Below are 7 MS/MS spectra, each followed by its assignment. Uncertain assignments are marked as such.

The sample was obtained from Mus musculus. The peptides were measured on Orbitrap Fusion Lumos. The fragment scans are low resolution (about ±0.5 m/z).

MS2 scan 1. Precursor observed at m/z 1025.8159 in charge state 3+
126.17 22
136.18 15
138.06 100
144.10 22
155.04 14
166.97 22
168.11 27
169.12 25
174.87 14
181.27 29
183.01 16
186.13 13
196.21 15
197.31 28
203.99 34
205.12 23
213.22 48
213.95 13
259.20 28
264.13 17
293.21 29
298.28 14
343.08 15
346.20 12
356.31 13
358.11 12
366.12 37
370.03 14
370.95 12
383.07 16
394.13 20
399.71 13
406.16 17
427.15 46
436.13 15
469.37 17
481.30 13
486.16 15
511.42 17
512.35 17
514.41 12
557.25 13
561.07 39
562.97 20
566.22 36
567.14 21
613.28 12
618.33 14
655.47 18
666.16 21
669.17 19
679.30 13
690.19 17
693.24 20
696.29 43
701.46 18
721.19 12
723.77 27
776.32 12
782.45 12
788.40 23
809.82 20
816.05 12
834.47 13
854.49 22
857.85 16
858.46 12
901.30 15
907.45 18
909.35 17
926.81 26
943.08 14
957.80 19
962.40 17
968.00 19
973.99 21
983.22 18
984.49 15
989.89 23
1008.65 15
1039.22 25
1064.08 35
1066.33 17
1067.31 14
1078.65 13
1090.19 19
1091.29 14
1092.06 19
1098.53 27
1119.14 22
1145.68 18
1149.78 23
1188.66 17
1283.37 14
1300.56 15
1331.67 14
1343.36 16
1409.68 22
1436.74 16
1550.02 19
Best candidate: none found

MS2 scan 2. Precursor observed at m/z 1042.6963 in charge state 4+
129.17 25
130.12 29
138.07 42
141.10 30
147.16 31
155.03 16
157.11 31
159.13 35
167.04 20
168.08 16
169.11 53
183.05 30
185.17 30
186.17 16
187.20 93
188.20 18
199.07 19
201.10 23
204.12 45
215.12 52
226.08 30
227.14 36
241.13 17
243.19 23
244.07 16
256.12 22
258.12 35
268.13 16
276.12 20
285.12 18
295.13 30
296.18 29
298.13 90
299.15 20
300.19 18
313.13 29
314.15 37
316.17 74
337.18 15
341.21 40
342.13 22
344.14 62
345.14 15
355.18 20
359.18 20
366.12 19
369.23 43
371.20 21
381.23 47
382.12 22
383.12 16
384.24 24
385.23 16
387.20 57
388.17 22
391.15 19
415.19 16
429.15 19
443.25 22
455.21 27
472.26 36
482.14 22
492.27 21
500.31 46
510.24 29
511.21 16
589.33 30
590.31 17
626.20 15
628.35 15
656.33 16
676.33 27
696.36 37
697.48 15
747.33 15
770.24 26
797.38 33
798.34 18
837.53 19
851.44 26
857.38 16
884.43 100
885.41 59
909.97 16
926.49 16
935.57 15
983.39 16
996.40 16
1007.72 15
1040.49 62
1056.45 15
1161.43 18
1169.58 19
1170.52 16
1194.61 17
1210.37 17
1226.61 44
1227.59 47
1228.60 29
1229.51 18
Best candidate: no confident match

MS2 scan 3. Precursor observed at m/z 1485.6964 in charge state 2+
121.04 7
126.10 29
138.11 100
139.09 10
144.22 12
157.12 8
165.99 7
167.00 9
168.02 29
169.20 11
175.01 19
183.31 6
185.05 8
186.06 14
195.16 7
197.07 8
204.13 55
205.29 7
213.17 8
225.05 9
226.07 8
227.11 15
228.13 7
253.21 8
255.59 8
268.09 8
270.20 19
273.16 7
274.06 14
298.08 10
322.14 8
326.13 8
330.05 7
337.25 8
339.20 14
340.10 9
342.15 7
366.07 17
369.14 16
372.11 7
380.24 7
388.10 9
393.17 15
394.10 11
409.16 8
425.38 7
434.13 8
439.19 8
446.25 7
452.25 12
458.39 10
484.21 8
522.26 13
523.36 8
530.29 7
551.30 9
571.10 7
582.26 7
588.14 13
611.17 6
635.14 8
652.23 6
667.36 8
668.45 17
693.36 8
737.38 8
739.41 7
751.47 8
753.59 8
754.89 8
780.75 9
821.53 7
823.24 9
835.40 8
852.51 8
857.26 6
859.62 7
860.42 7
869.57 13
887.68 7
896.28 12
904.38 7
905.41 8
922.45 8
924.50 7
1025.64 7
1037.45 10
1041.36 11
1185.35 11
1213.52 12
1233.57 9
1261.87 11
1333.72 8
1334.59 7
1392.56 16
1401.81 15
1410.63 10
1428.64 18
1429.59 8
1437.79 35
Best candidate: not identified

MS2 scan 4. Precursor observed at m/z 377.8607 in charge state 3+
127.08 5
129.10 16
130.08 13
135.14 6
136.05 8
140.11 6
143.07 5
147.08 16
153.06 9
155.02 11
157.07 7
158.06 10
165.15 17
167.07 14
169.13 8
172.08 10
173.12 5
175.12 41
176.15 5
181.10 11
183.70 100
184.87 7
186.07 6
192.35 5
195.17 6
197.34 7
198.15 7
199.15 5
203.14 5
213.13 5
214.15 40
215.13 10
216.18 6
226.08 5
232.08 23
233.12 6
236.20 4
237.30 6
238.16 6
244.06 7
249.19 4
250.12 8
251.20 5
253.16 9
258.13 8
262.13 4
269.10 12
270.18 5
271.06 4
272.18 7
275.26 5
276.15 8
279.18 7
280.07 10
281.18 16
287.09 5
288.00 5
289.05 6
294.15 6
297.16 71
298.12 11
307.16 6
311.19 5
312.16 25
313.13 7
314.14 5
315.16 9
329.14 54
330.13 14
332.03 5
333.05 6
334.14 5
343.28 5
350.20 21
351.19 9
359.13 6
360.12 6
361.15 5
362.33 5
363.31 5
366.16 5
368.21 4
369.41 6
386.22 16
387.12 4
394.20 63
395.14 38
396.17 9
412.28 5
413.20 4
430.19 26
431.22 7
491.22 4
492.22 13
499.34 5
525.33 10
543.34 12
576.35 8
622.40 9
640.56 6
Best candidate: RGT[Phospho]PPLTPGR
Conf.: 85%
Close rivals: RGTPPLT[Phospho]PGR, 10%
Positional isomers that this scan does not fully resolve.
Modifications: phosphorylation on T3; Elemental formula: C45H79N16O16P; Share of listed intensity explained: 34%; Organism: Mus musculus; Stretches of unproven order: R1-G2, T3-P4
Peak identities for the leading candidate:
- 175.12: y1 +R
- 232.08: y2 +G
- 329.14: y3 +P
- 165.15: y3++
- 430.19: y4 +T
- 543.34: y5 +L
- 214.15: b2 +RG
- 492.22: b4 +T[Phospho]P
- 158.06: y1-NH3
- 297.16: b3-H3PO4
- 394.20: b4-H3PO4
- 491.22: b5-H3PO4
- 129.10: a1
- 431.22: y4 iso1

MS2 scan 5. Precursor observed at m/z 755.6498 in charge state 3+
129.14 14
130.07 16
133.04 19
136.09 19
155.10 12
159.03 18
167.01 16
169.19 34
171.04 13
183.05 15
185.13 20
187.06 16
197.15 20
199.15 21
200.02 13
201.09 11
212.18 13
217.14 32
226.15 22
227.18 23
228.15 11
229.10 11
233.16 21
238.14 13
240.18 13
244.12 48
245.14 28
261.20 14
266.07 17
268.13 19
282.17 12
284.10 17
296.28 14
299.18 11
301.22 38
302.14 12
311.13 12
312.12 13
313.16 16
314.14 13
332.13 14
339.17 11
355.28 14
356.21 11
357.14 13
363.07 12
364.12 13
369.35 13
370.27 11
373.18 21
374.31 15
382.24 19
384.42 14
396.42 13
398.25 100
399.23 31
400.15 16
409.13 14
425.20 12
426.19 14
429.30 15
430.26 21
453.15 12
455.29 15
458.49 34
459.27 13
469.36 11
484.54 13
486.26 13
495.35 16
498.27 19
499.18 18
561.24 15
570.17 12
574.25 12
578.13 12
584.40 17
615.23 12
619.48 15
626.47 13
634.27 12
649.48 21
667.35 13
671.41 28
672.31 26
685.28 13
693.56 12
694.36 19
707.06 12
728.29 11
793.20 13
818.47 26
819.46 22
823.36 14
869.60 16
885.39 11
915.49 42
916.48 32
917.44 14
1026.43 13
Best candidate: DQGEPVSPS[Phospho]EDEPFSWPGPK
Conf.: 55%
Close rivals: DQGEPVS[Phospho]PSEDEPFSWPGPK, 40%
Positional isomers that this scan does not fully resolve.
Organism: Mus musculus
Peak identities for the leading candidate:
- 301.22: y3 +GPK
- 398.25: y4 +P
- 584.40: y5 +W
- 671.41: y6 +S
- 818.47: y7 +F
- 915.49: y8 +P
- 458.49: y8++
- 728.29: y12++
- 430.26: b4
- 129.14: y1-H2O
- 885.39: b16-H3PO4++
- 226.15: b2-H2O or y2-H2O
- 227.18: y2-NH3 or b2-NH3
- 244.12: b2 or y2
- 284.10: b3-NH3 or y3-NH3
- 159.03: imm. W
- 399.23: y4 iso1

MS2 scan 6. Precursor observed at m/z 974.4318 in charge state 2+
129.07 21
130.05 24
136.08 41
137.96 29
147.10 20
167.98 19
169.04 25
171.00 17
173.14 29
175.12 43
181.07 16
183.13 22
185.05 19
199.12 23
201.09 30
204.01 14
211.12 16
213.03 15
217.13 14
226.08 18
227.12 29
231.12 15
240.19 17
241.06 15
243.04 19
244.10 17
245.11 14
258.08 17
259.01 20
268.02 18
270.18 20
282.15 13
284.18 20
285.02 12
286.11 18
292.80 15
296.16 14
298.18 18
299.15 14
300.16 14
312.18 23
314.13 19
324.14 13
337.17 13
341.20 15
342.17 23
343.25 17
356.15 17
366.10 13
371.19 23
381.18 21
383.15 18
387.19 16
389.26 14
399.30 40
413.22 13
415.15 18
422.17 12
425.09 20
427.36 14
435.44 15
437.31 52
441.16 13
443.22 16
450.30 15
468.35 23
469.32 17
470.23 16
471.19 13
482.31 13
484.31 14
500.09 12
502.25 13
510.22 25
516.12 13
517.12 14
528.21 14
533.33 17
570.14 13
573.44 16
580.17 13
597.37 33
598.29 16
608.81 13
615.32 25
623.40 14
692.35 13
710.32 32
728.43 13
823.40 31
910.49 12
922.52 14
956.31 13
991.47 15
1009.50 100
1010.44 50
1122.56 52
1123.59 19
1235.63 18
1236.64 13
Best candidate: SLS[Phospho]ESELIGELSADFDR
Conf.: 55%
Close rivals: SLSES[Phospho]ELIGELSADFDR, 25%; S[Phospho]LSESELIGELSADFDR, 15%
Positional isomers that this scan does not fully resolve.
Organism: Mus musculus
Peak identities for the leading candidate:
- 175.12: y1 +R
- 437.31: y3 +FD
- 623.40: y5 +AD
- 710.32: y6 +S
- 823.40: y7 +L
- 1009.50: y9 +GE
- 1122.56: y10 +I
- 1235.63: y11 +L
- 201.09: b2 +SL
- 692.35: y6-H2O
- 991.47: y9-H2O
- 183.13: b2-H2O
- 270.18: b3-H3PO4
- 399.30: b4-H3PO4
- 615.32: b6-H3PO4
- 728.43: b7-H3PO4
- 173.14: a2
- 1010.44: y9 iso1
- 1123.59: y10 iso1
- 1236.64: y11 iso1

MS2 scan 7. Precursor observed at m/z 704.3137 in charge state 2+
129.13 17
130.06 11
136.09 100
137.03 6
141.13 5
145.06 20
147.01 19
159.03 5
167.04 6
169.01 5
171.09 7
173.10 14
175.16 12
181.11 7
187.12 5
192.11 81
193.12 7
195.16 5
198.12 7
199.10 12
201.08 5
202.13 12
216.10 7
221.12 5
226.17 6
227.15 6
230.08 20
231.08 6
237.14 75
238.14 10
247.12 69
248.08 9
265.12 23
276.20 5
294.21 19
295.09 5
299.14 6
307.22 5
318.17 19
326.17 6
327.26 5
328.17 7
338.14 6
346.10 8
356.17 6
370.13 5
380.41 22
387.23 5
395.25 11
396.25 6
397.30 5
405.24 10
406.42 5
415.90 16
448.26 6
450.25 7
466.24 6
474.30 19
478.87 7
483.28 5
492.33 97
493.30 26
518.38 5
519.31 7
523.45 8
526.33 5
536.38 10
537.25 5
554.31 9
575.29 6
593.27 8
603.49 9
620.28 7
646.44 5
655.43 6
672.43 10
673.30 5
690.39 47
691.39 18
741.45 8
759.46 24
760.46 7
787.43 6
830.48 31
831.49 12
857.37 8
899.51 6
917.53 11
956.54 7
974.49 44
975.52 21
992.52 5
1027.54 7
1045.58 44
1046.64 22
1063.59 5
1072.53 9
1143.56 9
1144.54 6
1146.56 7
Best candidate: YTAGSAS[Phospho]PTPTFK
Conf.: 95%
Modifications: phosphorylation on S7; Elemental formula: C60H91N14O23P; Share of listed intensity explained: 56%; Organism: Mus musculus; Stretches of unproven order: Y1-T2, G4-A6
Peak identities:
- 147.01: y1 +K
- 294.21: y2 +F
- 395.25: y3 +T
- 492.33: y4 +P
- 593.27: y5 +T
- 690.39: y6 +P
- 857.37: y7 +S[Phospho]
- 1072.53: y10 +GSA
- 1143.56: y11 +A
- 265.12: b2 +YT
- 129.13: y1-H2O
- 276.20: y2-H2O
- 474.30: y4-H2O
- 575.29: y5-H2O
- 672.43: y6-H2O
- 759.46: y7-H3PO4
- 380.41: y7-H3PO4++
- 830.48: y8-H3PO4
- 415.90: y8-H3PO4++
- 917.53: y9-H3PO4
- 974.49: y10-H3PO4
- 1045.58: y11-H3PO4
- 523.45: y11-H3PO4++
- 1146.56: y12-H3PO4
- 247.12: b2-H2O
- 318.17: b3-H2O
- 620.28: b7-H3PO4
- 237.14: a2
- 493.30: y4 iso1
- 691.39: y6 iso1
- 760.46: y7-H3PO4 iso1
- 831.49: y8-H3PO4 iso1
- 975.52: y10-H3PO4 iso1
- 1046.64: y11-H3PO4 iso1
- 1144.54: y11 iso1